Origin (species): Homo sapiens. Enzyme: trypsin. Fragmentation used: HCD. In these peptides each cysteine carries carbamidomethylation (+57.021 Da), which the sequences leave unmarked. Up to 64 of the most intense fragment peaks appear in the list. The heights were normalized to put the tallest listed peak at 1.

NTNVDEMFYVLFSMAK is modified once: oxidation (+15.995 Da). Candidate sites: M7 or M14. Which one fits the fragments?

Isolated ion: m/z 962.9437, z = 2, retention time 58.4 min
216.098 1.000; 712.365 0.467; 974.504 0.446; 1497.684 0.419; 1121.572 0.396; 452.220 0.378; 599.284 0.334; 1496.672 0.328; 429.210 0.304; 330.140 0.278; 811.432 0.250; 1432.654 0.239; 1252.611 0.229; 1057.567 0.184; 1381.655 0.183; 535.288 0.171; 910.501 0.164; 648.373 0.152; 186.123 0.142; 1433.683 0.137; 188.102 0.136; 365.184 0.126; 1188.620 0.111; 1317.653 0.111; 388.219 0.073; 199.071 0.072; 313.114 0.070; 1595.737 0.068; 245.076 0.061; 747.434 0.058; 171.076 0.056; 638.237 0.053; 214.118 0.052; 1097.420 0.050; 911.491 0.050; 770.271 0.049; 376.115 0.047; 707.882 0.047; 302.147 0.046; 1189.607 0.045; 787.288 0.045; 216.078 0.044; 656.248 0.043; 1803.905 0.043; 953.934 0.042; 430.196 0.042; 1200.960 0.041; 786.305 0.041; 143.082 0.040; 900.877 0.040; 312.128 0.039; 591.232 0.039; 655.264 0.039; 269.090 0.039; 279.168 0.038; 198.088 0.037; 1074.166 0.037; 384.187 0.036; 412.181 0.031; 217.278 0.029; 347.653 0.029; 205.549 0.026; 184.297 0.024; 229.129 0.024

The site turns out to be M14: NTNVDEMFYVLFSM[Oxidation]AK. Take y6 at 712.365, y8 at 974.504 and y9 at 1121.572: this evidence fits M14 and not M7.

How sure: 0.99
Ion assignments: 186.123 int NV-CO, 188.102 a2, 198.088 b2-H2O, 199.071 b2-NH3, 214.118 int NV, 216.098 b2, 245.076 int DE, 302.147 a3, 312.128 b3-H2O, 313.114 b3-NH3, 330.140 b3, 365.184 y3, 376.115 int DEM, 388.219 y4-CH4SO, 412.181 b4-NH3, 429.210 b4, 430.196 int TNVD, 452.220 y4, 535.288 y5-CH4SO, 599.284 y5, 648.373 y6-CH4SO, 655.264 b6-H2O, 656.248 b6-NH3, 712.365 y6, 747.434 y7-CH4SO, 786.305 b7-H2O, 787.288 b7-NH3, 811.432 y7, 910.501 y8-CH4SO, 953.934 prec-H2O^2+, 974.504 y8, 1057.567 y9-CH4SO, 1097.420 b9-NH3, 1121.572 y9, 1252.611 y10, 1317.653 y11-CH4SO, 1381.655 y11, 1496.672 y12, 1497.684 y12 M+1, 1595.737 y13